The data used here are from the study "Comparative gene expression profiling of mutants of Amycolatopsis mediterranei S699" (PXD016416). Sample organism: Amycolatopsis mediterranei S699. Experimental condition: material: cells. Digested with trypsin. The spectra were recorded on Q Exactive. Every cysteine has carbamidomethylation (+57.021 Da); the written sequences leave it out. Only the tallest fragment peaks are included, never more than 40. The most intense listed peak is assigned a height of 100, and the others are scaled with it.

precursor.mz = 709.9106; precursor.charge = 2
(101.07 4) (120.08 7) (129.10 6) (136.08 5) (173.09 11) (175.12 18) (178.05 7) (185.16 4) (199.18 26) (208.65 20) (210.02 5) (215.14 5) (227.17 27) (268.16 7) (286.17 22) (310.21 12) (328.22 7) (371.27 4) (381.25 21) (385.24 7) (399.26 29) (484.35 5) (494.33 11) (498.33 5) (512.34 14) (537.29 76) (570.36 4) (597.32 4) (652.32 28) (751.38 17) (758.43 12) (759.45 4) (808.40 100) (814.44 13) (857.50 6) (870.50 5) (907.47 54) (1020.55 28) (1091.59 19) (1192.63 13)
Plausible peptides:
* LLTALVGVDGPAHR	99%
PTMs: none | Molecular formula: C63H107N19O18 | Theoretical neutral mass: 1417.8041 Da | Mass error: +1.8 ppm | Source protein: Cytochrome P450 (RAM_03250, A0A9R0NRB2) | Species: Amycolatopsis mediterranei | Neutral mass: 1417.807 Da | Residues whose order the peaks leave open: G10-H13
Fragment annotation: {"int. TA": 173.09, "y1": 175.12, "a2": 199.18, "int. LT": 215.14, "b2": 227.17, "int. LTA-18": 268.16, "int. LTA": 286.17, "b3-18": 310.21, "b3": 328.22, "a4": 371.27, "b4-18": 381.25, "int. TALV": 385.24, "b4": 399.26, "a5": 484.35, "b5-18": 494.33, "b5": 512.34, "y5": 537.29, "y6": 652.32, "y7": 751.38, "y8": 808.40, "y9": 907.47, "y10": 1020.55, "y11": 1091.59, "y12": 1192.63}